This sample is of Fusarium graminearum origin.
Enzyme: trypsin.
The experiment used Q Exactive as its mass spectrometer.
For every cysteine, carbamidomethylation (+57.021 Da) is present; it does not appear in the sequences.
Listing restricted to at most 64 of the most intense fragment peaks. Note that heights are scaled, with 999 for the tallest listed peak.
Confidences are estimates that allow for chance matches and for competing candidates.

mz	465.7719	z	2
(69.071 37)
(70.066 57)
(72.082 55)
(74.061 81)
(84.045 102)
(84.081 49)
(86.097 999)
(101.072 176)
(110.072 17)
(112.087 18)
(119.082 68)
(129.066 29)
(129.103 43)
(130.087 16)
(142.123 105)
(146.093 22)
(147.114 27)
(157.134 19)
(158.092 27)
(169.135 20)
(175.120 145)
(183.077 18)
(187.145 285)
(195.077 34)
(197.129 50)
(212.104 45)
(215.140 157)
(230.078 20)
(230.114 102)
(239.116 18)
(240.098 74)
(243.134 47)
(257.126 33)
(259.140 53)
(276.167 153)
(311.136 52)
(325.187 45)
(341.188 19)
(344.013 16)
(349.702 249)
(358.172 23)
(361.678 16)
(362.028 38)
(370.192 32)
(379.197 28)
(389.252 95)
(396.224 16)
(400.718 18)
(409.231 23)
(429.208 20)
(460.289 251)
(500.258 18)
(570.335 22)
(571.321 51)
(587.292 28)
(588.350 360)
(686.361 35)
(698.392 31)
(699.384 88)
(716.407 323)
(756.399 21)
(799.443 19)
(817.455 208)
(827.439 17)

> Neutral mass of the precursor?
Computed: 929.529 Da. Method: (m/z − 1.00728) × 2.

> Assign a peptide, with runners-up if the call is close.
ITQQAITR (prob. 99%)

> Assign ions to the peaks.
86.097  immonium L/I
588.350  y5
716.407  y6
187.145  a2
460.289  y4
349.702  y6-H2O²⁺
817.455  y7
101.072  immonium Q
215.140  b2
276.167  y2
175.120  y1
230.114  internal TQ
84.045  immonium Q-NH3
389.252  y3
699.384  y6-NH3
74.061  immonium T
259.140  y2-NH3
571.321  y5-NH3
197.129  b2-H2O
212.104  internal TQ-H2O
325.187  b3-H2O
257.126  internal QQ
698.392  y6-H2O
158.092  y1-NH3
358.172  internal TQQ
409.231  y7²⁺
570.335  y5-H2O
429.208  internal TQQA
799.443  y7-H2O
400.718  y7-NH3²⁺
112.087  immonium R-NH3

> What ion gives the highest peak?
The peak at m/z 86.097 is immonium L/I: the immonium ion of leucine or isoleucine.